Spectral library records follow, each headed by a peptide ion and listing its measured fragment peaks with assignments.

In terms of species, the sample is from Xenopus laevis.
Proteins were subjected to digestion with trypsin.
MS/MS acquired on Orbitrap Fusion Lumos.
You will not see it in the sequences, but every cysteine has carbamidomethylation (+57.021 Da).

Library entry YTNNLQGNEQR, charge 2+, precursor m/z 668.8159
* 1184.542 -> 16
* 1103.258 -> 10
* 1072.508 -> 42 y9
* 958.460 -> 36 y8
* 844.426 -> 42 y7
* 741.322 -> 15
* 731.342 -> 100 y6
* 714.319 -> 28 y6-NH3
* 654.256 -> 15
* 651.797 -> 12
* 606.286 -> 18 b5
* 603.285 -> 96 y5
* 589.258 -> 13 b5-NH3
* 572.240 -> 10
* 561.266 -> 12
* 546.266 -> 16 y4
* 493.201 -> 17 b4
* 448.188 -> 14
* 432.222 -> 11 y3
* 431.087 -> 11
* 429.089 -> 19
* 392.148 -> 10
* 361.150 -> 11 b3-H2O
* 361.026 -> 31
* 359.029 -> 74
* 357.068 -> 14
* 356.070 -> 18
* 355.072 -> 29
* 342.178 -> 9 internal-NNL
* 330.143 -> 10 internal-TNN
* 325.151 -> 10
* 303.177 -> 30 y2
* 294.953 -> 15
* 265.118 -> 27 b2
* 239.094 -> 17
* 237.124 -> 39 a2
* 229.093 -> 15 internal-NN
* 225.043 -> 13
* 192.101 -> 15
* 178.322 -> 18
* 176.592 -> 7
* 175.119 -> 20 y1
* 167.055 -> 18
* 158.964 -> 10
* 136.076 -> 75 Y immonium
* 127.656 -> 6
* 126.167 -> 6
* 113.998 -> 5
Probability: 99%

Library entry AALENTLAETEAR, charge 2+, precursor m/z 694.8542
* 1246.623 -> 4 y11
* 1133.545 -> 36 y10
* 1116.516 -> 10 y10-NH3
* 1115.548 -> 5
* 1004.501 -> 54 y9
* 987.478 -> 10 y9-NH3
* 986.492 -> 8 y9-H2O
* 890.456 -> 28 y8
* 851.852 -> 3
* 789.412 -> 50 y7
* 678.345 -> 4
* 676.327 -> 100 y6
* 658.316 -> 3 y6-H2O
* 605.290 -> 31 y5
* 600.300 -> 4 b6
* 583.278 -> 6 b6-NH3
* 582.290 -> 6 b6-H2O
* 565.261 -> 4
* 482.227 -> 4 b5-NH3
* 476.247 -> 30 y4
* 458.224 -> 4 internal-LENT
* 440.216 -> 6
* 398.164 -> 3
* 385.207 -> 16 b4
* 375.199 -> 9 y3
* 357.215 -> 8 a4
* 357.175 -> 10 internal-LEN
* 345.141 -> 6 internal-ENT
* 342.164 -> 5
* 341.141 -> 4
* 339.207 -> 3
* 329.186 -> 5
* 327.130 -> 11 internal-ENT-H2O
* 314.171 -> 11 internal-ALE
* 311.170 -> 5
* 309.119 -> 3
* 272.125 -> 6
* 257.125 -> 4
* 256.165 -> 66 b3
* 246.156 -> 40 y2
* 244.092 -> 5 internal-EN
* 243.134 -> 52 internal-LE
* 242.150 -> 3
* 242.113 -> 5
* 229.129 -> 6 y2-NH3
* 226.082 -> 5 internal-EN-H2O
* 216.098 -> 15 internal-NT
* 215.139 -> 25 internal-TL
* 211.144 -> 28
* 201.088 -> 3 internal-AE
* 198.087 -> 4 internal-NT-H2O
* 187.143 -> 3 internal-TL-CO
* 185.128 -> 13 internal-AL
* 175.119 -> 22 y1
* 158.092 -> 4 y1-NH3
* 157.133 -> 12 internal-AL-CO
* 143.081 -> 44 b2
* 143.069 -> 3
* 129.101 -> 3
* 115.086 -> 20 a2
* 113.796 -> 2
* 108.186 -> 2
* 102.055 -> 3 E immonium
Probability: 99%

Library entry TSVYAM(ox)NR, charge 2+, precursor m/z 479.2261
* 935.432 -> 7
* 934.417 -> 11
* 856.395 -> 9 y7
* 847.196 -> 5
* 769.363 -> 33 y6
* 705.367 -> 21 y6-CH4SO
* 670.297 -> 83 y5
* 606.298 -> 54 y5-CH4SO
* 507.234 -> 46 y4
* 496.838 -> 8
* 460.950 -> 13
* 443.236 -> 18 y4-CH4SO
* 436.197 -> 10 y3
* 402.906 -> 11
* 384.890 -> 6
* 379.927 -> 6
* 370.932 -> 5
* 370.868 -> 8
* 362.944 -> 4
* 352.888 -> 11
* 352.782 -> 21
* 351.797 -> 9
* 338.296 -> 4
* 336.014 -> 8
* 335.655 -> 6 y5 2+
* 334.772 -> 17
* 332.131 -> 5
* 320.992 -> 9
* 316.760 -> 27
* 305.989 -> 4
* 294.950 -> 11
* 294.003 -> 98
* 289.164 -> 5 y2
* 288.154 -> 7 b3
* 272.970 -> 7
* 270.144 -> 43 b3-H2O
* 263.142 -> 4
* 235.144 -> 13
* 225.122 -> 6
* 210.025 -> 14
* 194.940 -> 4
* 194.571 -> 4
* 189.087 -> 39 b2
* 188.857 -> 26
* 187.107 -> 7
* 178.052 -> 9
* 175.119 -> 7 y1
* 172.883 -> 100
* 172.065 -> 4
* 171.076 -> 14 b2-H2O
* 169.059 -> 4
* 161.092 -> 40 a2
* 159.112 -> 17
* 158.964 -> 28
* 143.081 -> 11
* 136.075 -> 15 Y immonium
* 129.102 -> 4
* 124.607 -> 3
* 121.659 -> 3
* 116.071 -> 5
* 116.002 -> 5
Probability: 99%

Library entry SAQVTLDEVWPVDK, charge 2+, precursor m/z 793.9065
* 1300.652 -> 18
* 1201.610 -> 33 y10
* 1100.571 -> 13 y9
* 987.464 -> 24
* 644.340 -> 43 y5
* 458.261 -> 100 y4
* 416.906 -> 10
* 287.135 -> 49 b3
* 262.140 -> 24 y2
* 228.134 -> 18 internal-QV
* 215.914 -> 7
* 215.137 -> 9 internal-TL
* 185.298 -> 7
* 185.129 -> 10
* 178.318 -> 69
* 171.221 -> 7
* 159.076 -> 18 b2
* 141.046 -> 9
* 131.081 -> 10 a2
* 129.102 -> 8 y1-H2O
* 126.485 -> 7
* 125.664 -> 7
* 120.239 -> 6
* 114.286 -> 5
* 101.071 -> 47 Q immonium
* 101.065 -> 5
Probability: 99%

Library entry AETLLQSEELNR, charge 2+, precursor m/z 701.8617
* 988.505 -> 88 y8
* 875.421 -> 100 y7
* 858.406 -> 28
* 748.350 -> 23
* 747.365 -> 95 y6
* 693.807 -> 26
* 531.291 -> 31 y4
* 415.220 -> 35 b4
* 397.209 -> 38 b4-H2O
* 302.135 -> 85 b3
* 284.124 -> 38 b3-H2O
* 253.118 -> 16
* 243.133 -> 27 internal-EL
* 215.139 -> 28 internal-TL
* 201.087 -> 52 b2
* 184.609 -> 16
* 182.550 -> 17
* 175.119 -> 21 y1
* 173.092 -> 42 a2
* 164.840 -> 16
* 143.141 -> 14
* 136.670 -> 14
* 133.602 -> 14
* 115.504 -> 12
* 102.055 -> 19 E immonium
Probability: 99%

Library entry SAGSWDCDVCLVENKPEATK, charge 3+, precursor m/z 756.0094
* 1290.657 -> 9
* 1288.645 -> 23 y11
* 1128.632 -> 10 y10
* 1054.469 -> 17 y18 2+
* 1015.535 -> 22 y9
* 982.444 -> 23 y16 2+
* 916.472 -> 27 y8
* 898.464 -> 10 y8-H2O
* 889.408 -> 35 y15 2+
* 880.896 -> 6 y15-NH3 2+
* 832.396 -> 17 y14 2+ isotope
* 831.897 -> 15 y14 2+
* 787.435 -> 9 y7
* 752.378 -> 7
* 711.273 -> 6
* 694.369 -> 9 y12 2+
* 673.387 -> 7 y6
* 650.299 -> 7
* 644.829 -> 8 y11 2+
* 571.307 -> 8
* 545.294 -> 33 y5
* 510.265 -> 11
* 500.349 -> 10
* 500.271 -> 100
* 391.091 -> 13 internal-DCD
* 375.134 -> 6 internal-CDV
* 369.177 -> 5
* 329.698 -> 5
* 319.197 -> 7 y3
* 303.130 -> 11 b4
* 302.114 -> 6 internal-WD
* 294.951 -> 7
* 285.121 -> 7 b4-H2O
* 276.065 -> 8 internal-DC
* 258.107 -> 7
* 248.161 -> 8 y2
* 246.124 -> 10
* 242.016 -> 6
* 226.156 -> 6 internal-KP
* 216.098 -> 23 b3
* 210.025 -> 7
* 178.036 -> 4
* 166.392 -> 5
* 159.091 -> 33 W immonium
* 159.076 -> 48 b2
* 145.060 -> 9 internal-GS
* 141.471 -> 4
* 140.818 -> 5
* 133.043 -> 4 C(cam) immonium
* 131.081 -> 64 a2
* 130.065 -> 5
* 129.102 -> 6 y1-H2O
Probability: 99%